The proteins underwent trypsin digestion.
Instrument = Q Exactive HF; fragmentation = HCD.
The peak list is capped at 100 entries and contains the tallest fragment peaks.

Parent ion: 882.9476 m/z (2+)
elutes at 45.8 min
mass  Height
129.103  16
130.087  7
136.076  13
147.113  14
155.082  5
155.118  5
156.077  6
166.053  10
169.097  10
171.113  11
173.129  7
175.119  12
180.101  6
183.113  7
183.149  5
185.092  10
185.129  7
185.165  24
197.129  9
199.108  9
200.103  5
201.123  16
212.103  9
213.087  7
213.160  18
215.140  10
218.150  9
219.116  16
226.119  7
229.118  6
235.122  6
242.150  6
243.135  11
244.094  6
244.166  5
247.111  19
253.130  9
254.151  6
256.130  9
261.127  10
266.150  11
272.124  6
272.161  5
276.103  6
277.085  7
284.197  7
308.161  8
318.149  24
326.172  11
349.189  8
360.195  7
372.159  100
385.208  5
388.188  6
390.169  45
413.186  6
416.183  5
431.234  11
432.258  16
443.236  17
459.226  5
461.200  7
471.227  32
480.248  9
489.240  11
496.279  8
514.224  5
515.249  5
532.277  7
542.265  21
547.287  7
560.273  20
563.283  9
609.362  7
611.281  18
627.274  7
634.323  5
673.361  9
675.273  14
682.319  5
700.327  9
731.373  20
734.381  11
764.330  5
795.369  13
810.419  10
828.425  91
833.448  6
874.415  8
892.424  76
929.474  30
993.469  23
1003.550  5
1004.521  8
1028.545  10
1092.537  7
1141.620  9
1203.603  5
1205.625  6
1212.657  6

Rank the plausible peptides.
ELM[Oxidation]VALVTPPAM[Oxidation]FDAK [0.99]

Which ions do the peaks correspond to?
129.10 (y1-18), 130.09 (y1-17), 147.11 (y1), 201.12 (y2-17), 215.14 (a2), 218.15 (y2), 243.14 (b2), 266.15 (int(PPA)), 284.20 (int(VAL)), 318.15 (int(M[Oxidation]VA)), 326.17 (b3-64), 360.20 (int(LM[Oxidation]V)), 372.16 (b3-18), 390.17 (b3), 413.19 (int(PPAM[Oxidation])), 431.23 (int(LM[Oxidation]VA)), 471.23 (b4-18), 480.25 (y4), 489.24 (b4), 496.28 (b5-64), 532.28 (a5), 542.27 (b5-18), 560.27 (b5), 563.28 (y5-64), 609.36 (b6-64), 627.27 (y5), 634.32 (y6-64), 673.36 (b6), 731.37 (y7-64), 795.37 (y7), 828.43 (y8-64), 874.42 (y8-18), 892.42 (y8), 929.47 (y9-64), 993.47 (y9), 1028.55 (y10-64), 1092.54 (y10), 1141.62 (y11-64), 1205.63 (y11), 1212.66 (y12-64)

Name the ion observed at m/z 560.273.
m/z 560.273 is identified as b5, representing the first 5 residues (ELMVA), charge 1+.

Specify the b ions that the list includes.
b2, b3, b4, b5 and b6.